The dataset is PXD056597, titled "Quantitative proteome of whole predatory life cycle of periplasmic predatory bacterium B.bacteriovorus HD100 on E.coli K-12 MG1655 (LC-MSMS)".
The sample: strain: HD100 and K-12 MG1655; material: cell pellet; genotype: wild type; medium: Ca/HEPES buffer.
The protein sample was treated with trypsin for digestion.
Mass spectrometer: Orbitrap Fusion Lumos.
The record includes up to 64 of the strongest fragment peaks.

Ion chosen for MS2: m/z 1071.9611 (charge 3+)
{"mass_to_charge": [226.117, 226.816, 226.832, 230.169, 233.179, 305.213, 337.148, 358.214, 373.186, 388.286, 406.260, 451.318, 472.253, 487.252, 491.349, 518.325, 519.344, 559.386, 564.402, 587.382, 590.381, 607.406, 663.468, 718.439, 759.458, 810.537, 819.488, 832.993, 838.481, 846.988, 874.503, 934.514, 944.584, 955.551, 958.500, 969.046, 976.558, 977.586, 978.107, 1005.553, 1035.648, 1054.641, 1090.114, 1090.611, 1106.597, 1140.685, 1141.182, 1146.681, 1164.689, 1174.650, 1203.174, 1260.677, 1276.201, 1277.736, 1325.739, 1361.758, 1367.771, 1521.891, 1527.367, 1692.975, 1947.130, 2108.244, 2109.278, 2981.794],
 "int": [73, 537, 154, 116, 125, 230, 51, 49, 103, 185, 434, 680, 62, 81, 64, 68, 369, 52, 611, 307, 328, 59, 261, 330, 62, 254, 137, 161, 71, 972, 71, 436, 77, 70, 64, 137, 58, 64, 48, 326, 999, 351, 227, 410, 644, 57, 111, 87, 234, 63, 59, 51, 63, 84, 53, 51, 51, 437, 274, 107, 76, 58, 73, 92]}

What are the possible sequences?
1. [TMTpro]-TIAQTDATPGK[TMTpro]PFIEPQFVLK[TMTpro] - high

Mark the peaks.
y1 at 451.318; y2 at 564.402; y3 at 663.468; y4 at 810.537; y6 at 1035.648; y6^2 at 518.325; y7 at 1164.689; y10 at 1521.891; y13 at 2108.244; y13^2 at 1054.641; y15^2 at 1140.685; b1 at 406.260; b2 at 519.344; b3 at 590.381; b4 at 718.439; b5 at 819.488; b6 at 934.514; b7 at 1005.553; b8 at 1106.597; b10 at 1260.677; b11 at 1692.975; b11^2 at 846.988; b13^2 at 969.046; b15^2 at 1090.114; b18^2 at 1276.201; b19^2 at 1325.739; y7-18 at 1146.681; b11-17^2 at 838.481; a2 at 491.349; internal-PQ at 226.117; internal-PFI at 358.214; internal-PQF at 373.186; internal-PQFV at 472.253; internal-PFIE at 487.252; internal-PGK[TMTpro] at 587.382; internal-PGK[TMTpro]PFI at 944.584; whole tag at 305.213; b15^2+i at 1090.611; y15^2+i at 1141.182

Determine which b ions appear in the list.
b1, b2, b3, b4, b5, b6, b7, b8, b10, b11, b13, b15, b18 and b19.

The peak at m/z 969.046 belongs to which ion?
m/z 969.046 = b13^2; the first 13 residues (TIAQTDATPGKPF), charge 2+.

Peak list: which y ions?
y1, y2, y3, y4, y6, y7, y10, y13 and y15.